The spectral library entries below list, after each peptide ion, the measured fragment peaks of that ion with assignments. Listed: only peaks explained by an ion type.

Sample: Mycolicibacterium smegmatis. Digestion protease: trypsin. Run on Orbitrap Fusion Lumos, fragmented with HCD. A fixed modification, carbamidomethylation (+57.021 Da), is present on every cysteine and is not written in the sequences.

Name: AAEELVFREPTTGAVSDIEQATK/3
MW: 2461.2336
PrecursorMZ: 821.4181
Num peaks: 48
159.08 2 internal TG
171.11 3 internal AV
173.09 3 internal AT
199.11 3 internal PT
201.09 9 internal AE
241.08 6 internal EE-18
248.16 11 y2
259.09 15 internal EE
272.12 15 b3
319.20 12 y3
330.13 8 internal AEE
354.16 5 internal EEL-18
372.18 10 internal EEL
373.17 6 a4
401.17 18 b4
429.24 5 y4-18
443.21 6 internal AEEL
447.26 16 y4
486.25 10 a5
514.25 22 b5
576.30 17 y5
585.32 4 a6
613.32 15 b6
689.38 20 y6
692.35 9 b13-18(2+)
701.35 6 b13(2+)
709.36 5 y14(2+)
736.87 10 b14(2+)
804.41 24 y7
851.93 20 y16(2+)
891.44 100 y8
916.48 21 b8
925.46 62 y17(2+)
975.00 59 y18(2+)
990.51 39 y9
1031.54 27 y19(2+)
1045.53 30 b9
1096.06 16 y20(2+)
1118.56 20 y11
1160.59 5 y21(2+)
1161.08 11 y21(2+) isotope
1219.61 9 y12
1243.62 8 b11
1302.63 2 y13-18
1373.70 3 a13
1401.69 4 b13
1417.70 3 y14
1472.73 8 b14
ID confidence: very high

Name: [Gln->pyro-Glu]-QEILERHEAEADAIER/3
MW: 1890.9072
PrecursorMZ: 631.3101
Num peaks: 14
175.12 41 y1
445.23 25 b7(2+)
488.28 31 y4
509.75 100 b8(2+)
545.27 40 b9(2+)
609.79 76 b10(2+)
674.34 61 y6
702.82 41 b12(2+)
713.34 67 y12(2+)
738.34 39 b13(2+)
769.88 74 y13(2+)
803.38 53 y7
874.42 46 y8
889.45 37 b7
ID confidence: very high

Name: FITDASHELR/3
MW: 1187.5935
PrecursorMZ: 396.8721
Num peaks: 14
120.08 100 imm F
175.12 13 y1
233.16 25 a2
261.16 14 b2
270.19 55 y2-18
277.66 11 y4(2+)
356.69 8 y6(2+)
417.24 7 y3
455.72 7 y8-18(2+)
464.73 9 y8(2+)
641.33 12 y5
712.37 11 y6
827.39 6 y7
928.44 4 y8
ID confidence: very high

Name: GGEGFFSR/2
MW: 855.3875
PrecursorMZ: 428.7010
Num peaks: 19
102.05 34 imm E
115.05 39 b2
120.08 45 imm F
175.12 20 y1
187.07 25 internal GE
226.08 5 b3-18
244.09 11 b3
245.12 7 y2-17
262.15 44 y2
391.18 5 y7-18(2+)
391.21 4 y3-18
392.19 8 y3-17
409.22 67 y3
419.69 4 prec-18(2+)
556.29 27 y4
596.28 3 y5-17
613.31 100 y5
724.34 10 y6-18
742.35 10 y6
ID confidence: very high